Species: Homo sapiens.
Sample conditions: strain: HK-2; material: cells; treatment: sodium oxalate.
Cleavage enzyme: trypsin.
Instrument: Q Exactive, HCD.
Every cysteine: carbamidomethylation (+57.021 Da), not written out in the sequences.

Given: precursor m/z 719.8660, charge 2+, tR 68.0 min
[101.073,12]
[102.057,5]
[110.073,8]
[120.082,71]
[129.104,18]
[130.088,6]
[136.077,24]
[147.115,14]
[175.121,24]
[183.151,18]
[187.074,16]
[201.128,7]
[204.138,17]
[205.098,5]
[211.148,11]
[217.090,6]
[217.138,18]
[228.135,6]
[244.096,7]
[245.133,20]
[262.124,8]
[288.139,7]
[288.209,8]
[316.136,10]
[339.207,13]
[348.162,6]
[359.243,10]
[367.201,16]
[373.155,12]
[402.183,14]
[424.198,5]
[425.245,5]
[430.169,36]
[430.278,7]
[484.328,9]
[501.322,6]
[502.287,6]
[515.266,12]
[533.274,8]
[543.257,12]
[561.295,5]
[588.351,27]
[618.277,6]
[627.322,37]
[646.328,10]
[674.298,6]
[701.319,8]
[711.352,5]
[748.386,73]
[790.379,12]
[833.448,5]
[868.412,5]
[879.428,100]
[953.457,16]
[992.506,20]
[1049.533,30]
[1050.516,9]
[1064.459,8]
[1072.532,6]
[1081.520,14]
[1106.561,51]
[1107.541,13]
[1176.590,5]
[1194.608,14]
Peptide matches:
1) FPLQYYPYYGK - near certain
Molecular formula: C74H95N13O17
Bond coverage: 9 of 10
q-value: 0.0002
Protein match: Sodium/potassium-transporting ATPase subunit beta-1 (ATP1B1, P05026)
Position in protein: 238-248
Organism: Homo sapiens
Observed mass: 1437.717 Da
Termini: one end was not made by the enzyme
Matched peaks: 120.082 [imm F], 627.322 [y5], 136.077 [imm Y], 245.133 [b2], 129.104 [y1-18], 217.138 [a2], 204.138 [y2], 367.201 [y3], 953.457 [y7], 1194.608 [y9], 1081.520 [y8], 147.115 [y1], 339.207 [int PLQ], 101.073 [imm Q], 790.379 [y6], 646.328 [y10^2], 130.088 [y1-17], 1072.532 [b8], 711.352 [parent-17^2]